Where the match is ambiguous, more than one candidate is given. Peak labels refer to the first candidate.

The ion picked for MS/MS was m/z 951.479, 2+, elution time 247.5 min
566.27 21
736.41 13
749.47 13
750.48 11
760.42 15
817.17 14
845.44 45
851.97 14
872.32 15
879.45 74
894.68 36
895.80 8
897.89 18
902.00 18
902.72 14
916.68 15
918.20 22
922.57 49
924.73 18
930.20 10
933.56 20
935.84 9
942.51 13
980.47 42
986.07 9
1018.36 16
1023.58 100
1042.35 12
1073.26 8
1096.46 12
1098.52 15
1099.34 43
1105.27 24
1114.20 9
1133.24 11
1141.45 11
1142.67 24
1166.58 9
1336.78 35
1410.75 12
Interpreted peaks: y5 at 566.27; y8 +PDT at 879.45; y9 +T at 980.47; y10 +W at 1166.58; y12 +PF at 1410.75; b4 at 736.41; b5 +W at 922.57; b6 +T at 1023.58; b9 +PDT at 1336.78; p-H2O++ at 942.51
Leading candidate: (+229.16)-VYPFWTPDTPLSSY
Assignment confidence: more likely than not, 80%
Alternative assignments: something else - less likely, 20%
Precursor neutral mass: 1900.943 Da

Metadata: Sample from Rattus norvegicus. Sample details: strain: Han Wistar (RjHan:WI); time: 12 weeks on diet; diet: CDAA and CSAA animals mixed in one TMT plex. The protease here was trypsin. Which instrument and fragmentation? Orbitrap Fusion Lumos and CID. Fragment masses are of low resolution, good to about 0.5 m/z.